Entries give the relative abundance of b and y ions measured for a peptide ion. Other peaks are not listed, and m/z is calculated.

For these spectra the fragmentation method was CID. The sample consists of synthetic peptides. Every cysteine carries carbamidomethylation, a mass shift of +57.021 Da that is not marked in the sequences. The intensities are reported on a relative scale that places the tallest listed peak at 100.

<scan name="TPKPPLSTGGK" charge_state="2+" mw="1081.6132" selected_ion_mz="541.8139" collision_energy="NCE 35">
<mzs>199.108 204.134 225.121 261.156 261.158 327.203 330.190 361.216 362.203 378.716 424.255 440.250 442.764 449.235 468.761 491.290 521.308 562.320 634.392 659.372 721.424 756.425 822.472 879.493 884.520 936.515 981.573</mzs>
<intensities>4 1 1 1 1 13 4 1 2 17 3 1 95 4 1 8 10 2 3 20 1 100 12 1 9 2 1</intensities>
<annotation>"b2" "y2" "y5²⁺" "y3" "b5²⁺" "b3" "y7²⁺" "b7²⁺" "y4" "y8²⁺" "b4" "b9²⁺" "y9²⁺" "y5" "b10²⁺" "y10²⁺" "b5" "y6" "b6" "y7" "b7" "y8" "b8" "b9" "y9" "b10" "y10"</annotation>
</scan>

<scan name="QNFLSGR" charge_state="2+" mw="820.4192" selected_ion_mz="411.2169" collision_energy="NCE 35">
<mzs>175.119 216.632 232.140 243.109 290.166 319.172 347.188 390.177 432.257 503.261 579.325 590.293 647.315 693.368</mzs>
<intensities>1 1 30 6 7 100 1 4 29 2 20 1 1 1</intensities>
<annotation>"y1" "y4²⁺" "y2" "b2" "y5²⁺" "y3" "y6²⁺" "b3" "y4" "b4" "y5" "b5" "b6" "y6"</annotation>
</scan>

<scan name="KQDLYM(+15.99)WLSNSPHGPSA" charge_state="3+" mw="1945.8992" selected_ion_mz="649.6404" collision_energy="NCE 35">
<mzs>243.140 257.161 274.140 283.140 326.656 331.161 372.188 383.678 398.189 427.194 468.220 485.272 491.229 547.771 565.273 576.775 591.287 648.308 648.335 650.293 652.305 691.824 731.825 740.350 766.348 788.367 795.371 808.880 837.391 845.880 853.380 885.917 909.909 929.433 966.464 981.450 1094.534 1152.543 1181.566 1295.609 1479.694</mzs>
<intensities>2 1 6 1 2 2 3 1 3 7 6 7 11 23 18 22 29 1 1 1 1 9 4 3 9 4 8 10 100 8 37 3 23 57 10 8 4 2 1 1 1</intensities>
<annotation>"b4²⁺" "b2" "y3" "y6²⁺" "y7²⁺" "y4" "b3" "y8²⁺" "b6²⁺" "y9²⁺" "y5" "b4" "b7²⁺" "b8²⁺" "y6" "y11²⁺" "b9²⁺" "b10²⁺" "b5" "y12²⁺" "y7" "b11²⁺" "y13²⁺" "b12²⁺" "y8" "y14²⁺" "b6" "b13²⁺" "b14²⁺" "y15²⁺" "y9" "b15²⁺" "y16²⁺" "b16²⁺" "y10" "b7" "b8" "y11" "b9" "b10" "b12"</annotation>
</scan>

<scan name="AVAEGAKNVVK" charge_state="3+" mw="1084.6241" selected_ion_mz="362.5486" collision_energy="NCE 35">
<mzs>147.113 171.113 173.128 230.150 242.150 246.181 294.197 314.177 345.250 358.227 371.193 371.198 420.732 422.748 428.214 458.267 459.293 470.267 499.251 507.801 587.388 627.346 658.425 715.446 741.389 840.457 844.489</mzs>
<intensities>2 9 2 1 1 1 2 1 4 4 1 1 2 3 2 100 31 6 1 7 1 1 1 1 1 1 1</intensities>
<annotation>"y1" "b2" "y3²⁺" "y4²⁺" "b3" "y2" "y5²⁺" "b7²⁺" "y3" "y7²⁺" "b4" "b8²⁺" "b9²⁺" "y8²⁺" "b5" "y9²⁺" "y4" "b10²⁺" "b6" "y10²⁺" "y5" "b7" "y6" "y7" "b8" "b9" "y8"</annotation>
</scan>

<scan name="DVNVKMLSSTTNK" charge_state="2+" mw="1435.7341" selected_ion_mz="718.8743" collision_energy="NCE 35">
<mzs>215.103 261.156 329.146 362.203 428.214 441.223 444.236 463.251 505.271 538.276 550.283 554.805 556.309 611.827 637.315 661.361 687.349 750.399 800.433 881.440 887.466 974.498 1009.535 1108.603 1176.593 1222.646 1290.636</mzs>
<intensities>11 6 33 11 14 3 6 8 8 8 23 7 12 62 51 61 26 38 15 100 9 10 86 12 5 4 10</intensities>
<annotation>"b2" "y2" "b3" "y3" "b4" "y8²⁺" "b8²⁺" "y4" "y9²⁺" "b10²⁺" "y5" "y10²⁺" "b5" "y11²⁺" "y6" "y12²⁺" "b6" "y7" "b7" "y8" "b8" "b9" "y9" "y10" "b11" "y11" "b12"</annotation>
</scan>

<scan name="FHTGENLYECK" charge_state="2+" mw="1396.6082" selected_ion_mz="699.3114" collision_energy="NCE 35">
<mzs>285.135 286.627 307.143 386.182 400.190 436.186 443.204 478.213 546.243 572.246 599.249 625.777 626.259 686.289 712.333 799.373 826.376 955.419 962.437 1012.440 1091.479 1113.488 1250.547 1251.510</mzs>
<intensities>57 1 13 12 1 4 1 1 1 4 10 24 24 2 3 5 8 4 12 44 15 100 1 4</intensities>
<annotation>"b2" "b5²⁺" "y2" "b3" "b7²⁺" "y3" "b4" "y7²⁺" "b9²⁺" "b5" "y4" "y10²⁺" "b10²⁺" "b6" "y5" "b7" "y6" "y7" "b8" "y8" "b9" "y9" "y10" "b10"</annotation>
</scan>

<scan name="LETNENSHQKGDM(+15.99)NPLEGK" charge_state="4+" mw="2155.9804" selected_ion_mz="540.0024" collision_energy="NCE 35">
<mzs>167.092 204.134 243.134 272.160 329.182 333.177 344.182 394.523 402.700 411.536 413.530 446.261 451.872 457.222 458.225 460.213 486.233 488.724 500.884 524.247 527.233 543.314 552.771 567.262 571.250 587.267 591.281 605.276 616.801 619.792 651.958 657.357 670.966 677.305 681.973 685.330 728.846 750.823 785.868 788.342 804.392 807.844 850.389 856.371 907.410 912.913 919.419 925.401 976.440 977.434 1005.945</mzs>
<intensities>1 20 51 4 1 3 2 1 3 1 1 7 2 4 1 1 1 1 2 13 20 5 2 6 4 2 2 37 4 1 5 2 12 17 100 11 3 3 4 1 4 5 7 14 1 4 1 1 1 1 1</intensities>
<annotation>"y3²⁺" "y2" "b2" "y5²⁺" "y6²⁺" "y3" "b3" "b10³⁺" "y7²⁺" "y11³⁺" "b11³⁺" "y4" "b12³⁺" "y12³⁺" "b4" "y8²⁺" "y13³⁺" "y9²⁺" "b13³⁺" "y14³⁺" "b9²⁺" "y5" "y10²⁺" "y15³⁺" "b15³⁺" "b5" "b10²⁺" "y16³⁺" "y11²⁺" "b11²⁺" "b17³⁺" "y6" "b18³⁺" "b12²⁺" "y18³⁺" "y12²⁺" "y13²⁺" "b13²⁺" "y14²⁺" "b7" "y7" "b14²⁺" "y15²⁺" "b15²⁺" "y16²⁺" "b16²⁺" "y8" "b8" "y9" "b17²⁺" "b18²⁺"</annotation>
</scan>

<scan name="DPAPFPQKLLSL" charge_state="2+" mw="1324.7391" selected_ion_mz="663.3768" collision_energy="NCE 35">
<mzs>213.087 219.134 284.124 332.218 351.231 381.177 399.758 441.229 445.302 473.292 497.771 521.818 528.245 554.313 557.337 573.397 597.830 605.863 625.298 701.456 753.357 798.508 881.452 945.577 994.536 1042.630 1107.620 1113.667 1194.652 1210.719</mzs>
<intensities>4 24 20 5 1 3 3 2 2 3 36 59 39 100 53 7 86 11 1 1 14 43 8 5 25 57 92 2 3 1</intensities>
<annotation>"b2" "y2" "b3" "y3" "y6²⁺" "b4" "y7²⁺" "b8²⁺" "y4" "y8²⁺" "b9²⁺" "y9²⁺" "b5" "b10²⁺" "y10²⁺" "y5" "b11²⁺" "y11²⁺" "b6" "y6" "b7" "y7" "b8" "y8" "b9" "y9" "b10" "y10" "b11" "y11"</annotation>
</scan>

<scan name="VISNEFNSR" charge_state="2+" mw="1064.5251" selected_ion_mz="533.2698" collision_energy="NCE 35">
<mzs>175.119 213.160 262.135 262.151 300.192 326.656 376.194 383.678 414.235 427.194 483.736 523.262 543.277 652.305 690.346 766.348 804.389 853.380 891.421 966.464</mzs>
<intensities>1 19 4 4 3 1 7 1 1 8 6 20 4 7 2 9 1 100 1 1</intensities>
<annotation>"y1" "b2" "y4²⁺" "y2" "b3" "y5²⁺" "y3" "y6²⁺" "b4" "y7²⁺" "y8²⁺" "y4" "b5" "y5" "b6" "y6" "b7" "y7" "b8" "y8"</annotation>
</scan>

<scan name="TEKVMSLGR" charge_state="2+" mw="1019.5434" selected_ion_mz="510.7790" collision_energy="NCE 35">
<mzs>175.119 229.634 231.098 232.140 295.154 345.224 359.193 395.212 395.734 432.257 458.261 460.255 563.297 589.301 662.365 676.333 789.417 790.460 846.439 919.503</mzs>
<intensities>3 1 9 5 1 4 14 1 97 25 48 6 100 11 87 3 3 25 2 1</intensities>
<annotation>"y1" "b4²⁺" "b2" "y2" "b5²⁺" "y3" "b3" "b7²⁺" "y7²⁺" "y4" "b4" "y8²⁺" "y5" "b5" "y6" "b6" "b7" "y7" "b8" "y8"</annotation>
</scan>

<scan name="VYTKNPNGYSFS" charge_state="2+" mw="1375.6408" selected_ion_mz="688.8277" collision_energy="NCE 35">
<mzs>253.118 263.139 340.150 352.192 364.187 409.214 492.282 503.214 507.238 519.256 557.762 560.235 562.772 606.325 636.306 639.293 674.278 703.377 771.331 817.420 874.442 885.374 1013.469 1037.505 1114.516 1124.537 1271.605 1277.580</mzs>
<intensities>9 17 11 1 16 1 7 6 6 5 32 7 6 38 45 14 3 2 42 14 9 50 45 61 100 25 1 2</intensities>
<annotation>"y2" "b2" "y3" "b6²⁺" "b3" "b7²⁺" "b4" "y4" "y9²⁺" "b9²⁺" "y10²⁺" "y5" "b10²⁺" "b5" "b11²⁺" "y11²⁺" "y6" "b6" "y7" "b7" "b8" "y8" "y9" "b9" "y10" "b10" "b11" "y11"</annotation>
</scan>

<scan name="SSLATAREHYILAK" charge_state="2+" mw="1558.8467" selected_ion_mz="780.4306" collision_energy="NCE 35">
<mzs>288.155 331.234 344.193 359.193 437.245 444.318 460.240 477.244 515.296 531.277 558.775 601.338 607.381 615.317 636.857 671.859 687.378 707.378 744.440 816.421 873.483 953.480 1029.584 1100.621 1116.543 1201.669 1229.627 1272.706 1342.711 1385.790 1413.749</mzs>
<intensities>1 18 1 2 1 8 2 12 1 2 99 25 11 100 4 97 7 73 17 11 3 25 4 5 21 11 34 3 20 2 8</intensities>
<annotation>"b3" "y3" "b7²⁺" "b4" "y7²⁺" "y4" "b5" "b9²⁺" "y8²⁺" "b6" "b10²⁺" "y10²⁺" "y5" "b11²⁺" "y11²⁺" "b12²⁺" "b7" "b13²⁺" "y6" "b8" "y7" "b9" "y8" "y9" "b10" "y10" "b11" "y11" "b12" "y12" "b13"</annotation>
</scan>